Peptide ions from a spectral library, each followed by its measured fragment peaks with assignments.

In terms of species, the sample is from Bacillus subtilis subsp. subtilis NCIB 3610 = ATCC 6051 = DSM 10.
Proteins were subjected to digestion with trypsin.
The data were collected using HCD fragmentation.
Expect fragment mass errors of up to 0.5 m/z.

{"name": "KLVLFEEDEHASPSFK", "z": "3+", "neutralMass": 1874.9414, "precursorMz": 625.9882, "msms": [[213.09, 467], [214.12, 157], [215.17, 148], [224.17, 155, "b2-H2O"], [225.13, 175, "b2-NH3"], [233.21, 238], [242.23, 180, "b2"], [243.19, 96], [249.21, 207], [261.16, 130], [267.11, 228], [268.13, 150], [272.23, 107], [276.10, 164, "y2-H2O"], [277.06, 277], [287.14, 150], [288.14, 154], [294.21, 1000, "y2"], [295.16, 760], [296.12, 132], [313.23, 131, "a3"], [314.30, 100], [323.23, 164, "b3-H2O"], [324.20, 172, "b3-NH3"], [332.20, 572], [333.18, 721], [341.23, 216, "b3"], [381.22, 106, "y3"], [387.48, 229], [426.25, 132], [441.20, 303], [442.35, 961], [451.26, 108], [452.16, 424, "y8++"], [454.19, 153], [478.19, 475, "y4"], [479.20, 259], [480.24, 243], [512.21, 92], [513.26, 311], [565.23, 427, "y5"], [566.20, 150, "y5 M+1"], [573.94, 196, "y10++"], [591.25, 91], [608.19, 196], [620.78, 280, "b10++"], [629.44, 102], [636.29, 377, "y6"], [637.27, 148, "y6 M+1"], [638.67, 210], [648.22, 102], [712.12, 622, "y12++"], [759.55, 119], [768.83, 481, "y13++"], [773.35, 175, "y7"], [774.37, 107, "y7 M+1"], [817.71, 142, "y14++"], [818.62, 269], [902.31, 96, "y8"], [974.30, 97], [975.49, 88], [1017.45, 112, "y9"], [1146.46, 117, "y10"], [1147.49, 115]]}
Confidence: confident

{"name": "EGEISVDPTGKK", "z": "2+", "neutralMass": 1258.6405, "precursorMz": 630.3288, "msms": [[213.15, 75], [215.13, 224], [243.21, 118], [244.21, 95], [253.12, 78], [257.10, 90, "y2-H2O"], [258.13, 163, "y2-NH3"], [270.09, 187], [271.09, 78], [275.15, 115, "y2"], [276.22, 117], [287.22, 76], [288.09, 77, "a3"], [297.25, 82], [298.18, 469], [299.08, 109], [312.15, 340], [313.17, 163], [314.14, 82], [315.43, 87], [316.15, 521, "b3"], [317.09, 271], [332.29, 115, "y3"], [365.10, 145], [366.15, 97], [371.15, 147], [372.14, 90], [383.15, 151], [384.21, 332], [385.18, 211], [386.33, 105], [401.07, 112, "a4"], [402.18, 85], [403.15, 117], [416.11, 87, "y8++ or y4-NH3"], [417.08, 93], [433.28, 87, "y4"], [473.41, 76], [481.21, 83], [485.12, 89], [498.27, 141], [499.17, 92], [500.16, 133], [512.23, 140, "y5-H2O"], [530.25, 965, "y5"], [531.24, 741], [532.12, 92], [557.20, 105], [587.36, 97], [595.14, 86], [596.08, 90], [613.15, 457], [614.29, 102], [621.87, 409], [645.24, 209, "y6"], [646.17, 277], [744.20, 227, "y7"], [745.33, 223], [831.35, 531, "y8"], [832.34, 1000], [833.46, 193], [852.16, 118], [944.43, 99, "y9"], [945.54, 301]]}
Confidence: confident

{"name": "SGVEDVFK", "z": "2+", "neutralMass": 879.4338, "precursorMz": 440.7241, "msms": [[201.08, 73], [215.08, 49], [217.10, 112], [218.18, 33], [226.12, 36, "b3-H2O"], [227.09, 87, "b3-NH3"], [229.10, 83], [233.15, 58], [234.08, 33], [244.17, 121, "b3"], [245.09, 166], [261.10, 33], [276.12, 68, "y2-H2O"], [278.12, 33], [283.09, 90], [288.19, 37], [294.19, 452, "y2"], [295.16, 43], [298.02, 54], [299.07, 128], [326.20, 57], [327.14, 49], [331.17, 34], [333.12, 32], [339.12, 37], [340.79, 42], [344.10, 232], [345.21, 48], [367.10, 93], [368.79, 105, "y6++"], [393.21, 171, "y3"], [401.10, 58], [415.13, 46], [418.08, 62], [418.72, 49], [431.81, 54], [443.12, 41], [463.23, 33], [467.02, 321], [474.24, 36], [488.16, 72, "b5"], [489.21, 48], [490.19, 33], [491.16, 72, "y4-NH3"], [500.26, 55], [508.19, 284, "y4"], [509.25, 51, "y4 M+1"], [564.13, 45], [565.12, 71], [619.19, 172, "y5-H2O"], [620.19, 94], [635.22, 41], [636.20, 70], [637.23, 1000, "y5"], [638.31, 192, "y5 M+1"], [736.26, 292, "y6"], [737.28, 105, "y6 M+1"], [784.28, 51], [793.33, 310, "y7"], [794.28, 83, "y7 M+1"], [834.26, 34], [835.25, 69], [836.15, 83], [933.29, 58]]}
Confidence: confident

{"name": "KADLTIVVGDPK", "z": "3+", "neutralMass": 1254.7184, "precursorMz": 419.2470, "msms": [[201.24, 39], [203.10, 44], [217.15, 99], [221.09, 94], [222.08, 50], [226.16, 123, "y2-H2O"], [227.19, 37], [229.20, 36], [234.11, 33], [244.19, 1000, "y2"], [245.17, 156], [249.13, 63], [256.10, 60], [258.20, 38], [271.14, 43], [272.14, 52], [274.10, 38], [288.27, 38], [312.23, 43], [315.14, 46, "b3"], [322.13, 55], [334.19, 170], [356.20, 66], [371.15, 45, "b7++"], [383.15, 39], [384.26, 88], [398.11, 74, "y4-H2O"], [401.21, 104], [402.34, 87], [410.48, 57], [416.15, 163, "y4"], [417.09, 50, "y4 M+1"], [428.27, 68, "b4"], [469.27, 72], [483.16, 40], [484.17, 36], [488.19, 36], [496.11, 34], [501.16, 48], [511.17, 217, "b5-H2O"], [512.14, 53, "b5-H2O M+1"], [515.18, 329, "y5"], [516.17, 86, "y5 M+1"], [529.24, 174, "b5"], [530.22, 36, "b5 M+1"], [564.23, 63, "y11++"], [588.24, 38], [589.23, 67], [598.24, 35], [614.26, 251, "y6"], [615.28, 62, "y6 M+1"], [624.24, 121], [625.13, 47], [635.29, 153], [642.28, 277, "b6"], [643.33, 85, "b6 M+1"], [651.23, 44], [669.28, 43], [675.19, 62], [706.39, 112], [724.31, 54], [740.29, 36], [741.41, 111, "b7"], [742.43, 33, "b7 M+1"]]}
Confidence: confident